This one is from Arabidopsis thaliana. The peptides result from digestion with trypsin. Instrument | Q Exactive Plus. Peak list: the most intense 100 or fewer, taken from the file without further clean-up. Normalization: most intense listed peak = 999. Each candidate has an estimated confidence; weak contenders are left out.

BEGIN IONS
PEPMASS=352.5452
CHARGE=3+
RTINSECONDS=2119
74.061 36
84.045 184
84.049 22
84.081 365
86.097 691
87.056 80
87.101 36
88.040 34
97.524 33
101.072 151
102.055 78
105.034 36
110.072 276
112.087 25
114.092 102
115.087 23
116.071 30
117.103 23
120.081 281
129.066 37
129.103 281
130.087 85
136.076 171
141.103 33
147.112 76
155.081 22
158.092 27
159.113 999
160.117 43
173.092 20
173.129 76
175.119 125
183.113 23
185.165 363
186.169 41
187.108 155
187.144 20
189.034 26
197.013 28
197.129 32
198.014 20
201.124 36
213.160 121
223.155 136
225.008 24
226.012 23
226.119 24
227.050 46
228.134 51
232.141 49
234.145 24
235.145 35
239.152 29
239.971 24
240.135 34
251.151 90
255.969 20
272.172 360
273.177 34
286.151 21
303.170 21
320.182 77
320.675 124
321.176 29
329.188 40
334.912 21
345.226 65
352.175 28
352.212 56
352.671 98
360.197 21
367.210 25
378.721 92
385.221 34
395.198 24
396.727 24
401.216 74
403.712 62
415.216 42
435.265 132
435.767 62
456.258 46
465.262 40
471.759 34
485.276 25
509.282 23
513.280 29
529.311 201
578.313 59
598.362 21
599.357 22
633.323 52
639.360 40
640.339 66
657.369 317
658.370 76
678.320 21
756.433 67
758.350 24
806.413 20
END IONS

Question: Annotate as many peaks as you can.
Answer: 175.119 is y1 +R, 272.172 is y2 +P, 401.216 is y3 +E, 529.311 is y4 +K, 657.369 is y5 +Q, 329.188 is y5(2+), 756.433 is y6 +V, 378.721 is y6(2+), 435.265 is y7(2+) +L, 187.108 is b2 +SV, 158.092 is y1-17, 639.360 is y5-18, 640.339 is y5-17, 320.182 is y5-18(2+), 320.675 is y5-17(2+), 159.113 is a2, 185.165 is internal-VL-28, 213.160 is internal-VL, 228.134 is internal-VQ, 485.276 is internal-VQKE, 84.045 is imm. E-18, 84.081 is imm. K-17, 86.097 is imm. L/I, 101.072 is imm. Q, 102.055 is imm. E, 112.087 is imm. R-17, 87.101 is imm. L/I+i, 160.117 is a2+i, 186.169 is internal-VL-28+i, 273.177 is y2+i, 321.176 is y5-17(2+)+i, 435.767 is y7(2+)+i, 658.370 is y5+i

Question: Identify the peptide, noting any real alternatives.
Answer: SVLVQKEPR (confidence 0.99)

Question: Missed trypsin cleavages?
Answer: Yes; the enzyme missed 1, after K6.